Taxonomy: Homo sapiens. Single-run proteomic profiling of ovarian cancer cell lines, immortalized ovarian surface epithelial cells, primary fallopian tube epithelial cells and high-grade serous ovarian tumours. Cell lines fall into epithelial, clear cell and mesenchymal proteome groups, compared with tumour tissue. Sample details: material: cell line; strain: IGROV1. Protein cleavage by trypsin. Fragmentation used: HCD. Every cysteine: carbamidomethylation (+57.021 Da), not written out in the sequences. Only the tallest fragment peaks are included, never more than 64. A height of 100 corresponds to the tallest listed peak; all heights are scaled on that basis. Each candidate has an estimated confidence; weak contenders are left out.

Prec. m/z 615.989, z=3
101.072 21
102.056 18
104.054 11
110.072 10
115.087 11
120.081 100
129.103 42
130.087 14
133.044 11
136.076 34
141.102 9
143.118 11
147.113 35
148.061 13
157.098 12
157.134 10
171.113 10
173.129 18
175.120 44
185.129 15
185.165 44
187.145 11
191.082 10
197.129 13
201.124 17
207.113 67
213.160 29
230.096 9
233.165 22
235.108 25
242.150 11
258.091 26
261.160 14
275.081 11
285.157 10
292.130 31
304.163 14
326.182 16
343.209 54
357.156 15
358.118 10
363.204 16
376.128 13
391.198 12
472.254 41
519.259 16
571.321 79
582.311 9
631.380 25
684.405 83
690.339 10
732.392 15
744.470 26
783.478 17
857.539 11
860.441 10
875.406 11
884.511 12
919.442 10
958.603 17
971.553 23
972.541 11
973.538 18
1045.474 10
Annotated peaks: 101.072: Imm-Q, 102.056: Imm-E, 120.081: Imm-F, 129.103: int GV-CO, 133.044: Imm-C(cam), 157.098: int GV, 173.129: int TV-CO, 175.120: y_1+, 185.165: int VL-CO, 201.124: int TV, 207.113: a_2+, 213.160: int VL, 230.096: int PC-CO, 235.108: b_2+, 258.091: int PC, 285.157: int GVQ, 292.130: b_3+, 326.182: y_3-NH3+, 343.209: y_3+, 363.204: a_4+, 391.198: b_4+, 472.254: y_4+, 519.259: b_5+, 571.321: y_5+, 684.405: y_6+, 783.478: y_7+, 875.406: b_8+, 971.553: y_9+, 1045.474: b_10-H2O+
Candidates:
- SFGVQPCVSTVLVEPAR, 99%
Mods: only the fixed ones
Formula: C81H132N22O25S
Calculated mass: 1844.9455 Da
Explained intensity: 64%
Bonds covered: 11 of 16
Species: Homo sapiens
Neutral mass: 1844.945 Da